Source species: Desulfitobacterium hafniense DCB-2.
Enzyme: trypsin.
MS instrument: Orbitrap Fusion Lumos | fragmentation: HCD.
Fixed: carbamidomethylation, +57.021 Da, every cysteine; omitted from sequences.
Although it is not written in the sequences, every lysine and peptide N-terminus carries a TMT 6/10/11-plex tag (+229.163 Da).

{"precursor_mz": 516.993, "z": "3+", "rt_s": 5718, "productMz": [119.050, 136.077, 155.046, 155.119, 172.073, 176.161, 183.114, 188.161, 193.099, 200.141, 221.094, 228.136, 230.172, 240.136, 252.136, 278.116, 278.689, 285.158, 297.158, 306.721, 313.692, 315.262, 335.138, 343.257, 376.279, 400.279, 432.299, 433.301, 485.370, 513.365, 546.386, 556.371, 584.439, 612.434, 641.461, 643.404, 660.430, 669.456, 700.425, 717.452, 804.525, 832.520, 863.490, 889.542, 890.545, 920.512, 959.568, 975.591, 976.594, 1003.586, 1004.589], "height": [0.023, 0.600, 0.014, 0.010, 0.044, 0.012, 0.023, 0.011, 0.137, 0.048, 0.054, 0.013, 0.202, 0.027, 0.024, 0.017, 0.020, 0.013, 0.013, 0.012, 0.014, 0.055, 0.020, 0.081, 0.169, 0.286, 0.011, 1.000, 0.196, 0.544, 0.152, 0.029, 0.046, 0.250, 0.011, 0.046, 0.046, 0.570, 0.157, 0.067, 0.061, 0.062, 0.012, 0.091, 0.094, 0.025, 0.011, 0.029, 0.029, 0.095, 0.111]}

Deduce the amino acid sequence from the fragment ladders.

The precursor's neutral mass is 1547.957 Da, given m/z 516.993 and charge 3+.

In the y series, reading runs from the C-terminus and begins at water plus a proton (19.018):
y1 376.279: +357.261 = K(+229.16)
y2 433.301: +57.022 = G
y3 546.386: +113.085 = L/I
y4 660.430: +114.044 = N
y5 717.452: +57.022 = G
Last y ion to MH+: 831.51 = residues not identified by this step

Reading from the N-terminal end, the b series starts at a proton (1.007):
b1 343.257: +342.250 = L/I with the terminal +229.16
b2 400.279: +57.022 = G
b3 513.365: +113.086 = L/I
b4 612.434: +99.069 = V
b5 669.456: +57.022 = G
b6 832.520: +163.064 = Y
b7 889.542: +57.022 = G
b8 1003.586: +114.044 = N
Gap between the last b ion and the whole peptide (MH+, less water): 527.37 = residues not identified by this step

The match is IGIVGYGNLGK (calculated mass 1547.944 Da). The ladders do not distinguish L from I.

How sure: confident, 99%
Peak identities:
- 136.08: imm. Y
- 172.07: internal-GN
- 193.10: internal-GY-CO
- 200.14: internal-NL-CO
- 221.09: internal-GY
- 228.14: internal-NL
- 230.17: intact tag
- 278.12: internal-GYG
- 285.16: internal-GNL
- 315.26: a1
- 335.14: internal-YGN
- 343.26: b1
- 376.28: y1
- 400.28: b2
- 433.30: y2
- 485.37: a3
- 513.37: b3
- 546.39: y3
- 584.44: a4
- 612.43: b4
- 641.46: a5
- 643.40: y4-NH3
- 660.43: y4
- 669.46: b5
- 700.43: y5-NH3
- 717.45: y5
- 804.53: a6
- 832.52: b6
- 863.49: y6-NH3
- 889.54: b7
- 890.55: b7 M+1
- 920.51: y7-NH3
- 975.59: a8
- 976.59: a8 M+1
- 1003.59: b8
- 1004.59: b8 M+1